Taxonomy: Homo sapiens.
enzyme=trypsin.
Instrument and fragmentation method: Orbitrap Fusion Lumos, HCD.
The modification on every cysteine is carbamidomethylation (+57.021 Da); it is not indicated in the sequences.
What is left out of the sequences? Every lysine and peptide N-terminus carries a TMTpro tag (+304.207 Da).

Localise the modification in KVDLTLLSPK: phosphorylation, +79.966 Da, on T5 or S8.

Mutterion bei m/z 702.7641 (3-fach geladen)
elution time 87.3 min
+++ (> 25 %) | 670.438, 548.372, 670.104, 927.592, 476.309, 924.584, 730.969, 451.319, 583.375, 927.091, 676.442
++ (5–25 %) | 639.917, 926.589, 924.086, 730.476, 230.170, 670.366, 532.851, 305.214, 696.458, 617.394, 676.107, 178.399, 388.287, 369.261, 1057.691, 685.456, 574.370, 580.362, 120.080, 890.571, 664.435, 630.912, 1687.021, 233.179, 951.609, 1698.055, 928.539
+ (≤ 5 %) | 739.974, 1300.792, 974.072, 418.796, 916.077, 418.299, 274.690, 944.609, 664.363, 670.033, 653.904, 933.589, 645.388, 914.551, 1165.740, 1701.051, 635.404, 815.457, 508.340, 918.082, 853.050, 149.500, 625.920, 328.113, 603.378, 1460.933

Modification site S8, peptide KVDLTLLS(+79.97)PK. b5++ at 583.375, b6++ at 639.917 and b7++ at 696.458: consistent with S8, not with T5.

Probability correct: 99%
Marked peaks:
274.69  y2++
305.21  intact tag
369.26  b1++
418.80  b2++
451.32  y1
476.31  b3++
532.85  b4++
548.37  y2
574.37  b5-H2O++
583.38  b5++
617.39  y3-H3PO4
630.91  b6-H2O++
639.92  b6++
670.10  prec-H3PO4+++
670.44  prec-H3PO4+++ M+1
696.46  b7++
730.48  y4-H3PO4
730.97  b8-H3PO4++
944.61  y6-H3PO4
951.61  b3
1057.69  y7-H3PO4
1165.74  b5
1460.93  b8-H3PO4